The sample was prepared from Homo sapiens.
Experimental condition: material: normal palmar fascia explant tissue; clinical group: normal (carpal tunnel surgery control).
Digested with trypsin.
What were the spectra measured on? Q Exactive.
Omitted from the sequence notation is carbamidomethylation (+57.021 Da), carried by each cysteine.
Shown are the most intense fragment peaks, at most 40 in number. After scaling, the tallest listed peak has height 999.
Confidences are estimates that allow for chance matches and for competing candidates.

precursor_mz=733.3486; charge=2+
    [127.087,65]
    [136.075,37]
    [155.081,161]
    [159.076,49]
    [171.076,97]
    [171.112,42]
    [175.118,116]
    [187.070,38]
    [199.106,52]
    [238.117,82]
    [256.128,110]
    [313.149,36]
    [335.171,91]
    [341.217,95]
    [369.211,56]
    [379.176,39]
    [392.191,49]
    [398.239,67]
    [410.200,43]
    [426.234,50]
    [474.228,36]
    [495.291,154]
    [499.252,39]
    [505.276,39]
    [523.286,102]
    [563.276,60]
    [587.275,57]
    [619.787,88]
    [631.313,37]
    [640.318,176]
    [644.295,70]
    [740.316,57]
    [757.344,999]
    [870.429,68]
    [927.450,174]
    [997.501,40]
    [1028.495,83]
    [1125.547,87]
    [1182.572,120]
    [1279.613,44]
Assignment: GEPGPTGLP[Oxidation]GP[Oxidation]P[Oxidation]GER
Reliability: fair
Not ruled out: nothing close
Neutral mass: 1464.683 Da
Fragment matches:
* 127.087 = int. PG-CO
* 155.081 = int. PG
* 159.076 = a2
* 171.076 = int. P[Oxidation]G
* 171.112 = int. GL
* 175.118 = y1
* 187.070 = b2
* 199.106 = int. PT
* 256.128 = a3
* 313.149 = int. GPTG
* 369.211 = int. PTGL
* 379.176 = y7++
* 410.200 = int. PGPTG
* 474.228 = y4
* 523.286 = int. PGPTGL
* 563.276 = y11++
* 587.275 = y5
* 631.313 = y13-H2O++
* 640.318 = y13++
* 644.295 = y6
* 740.316 = y7-NH3
* 757.344 = y7
* 870.429 = y8
* 927.450 = y9
* 1028.495 = y10
* 1125.547 = y11
* 1182.572 = y12
* 1279.613 = y13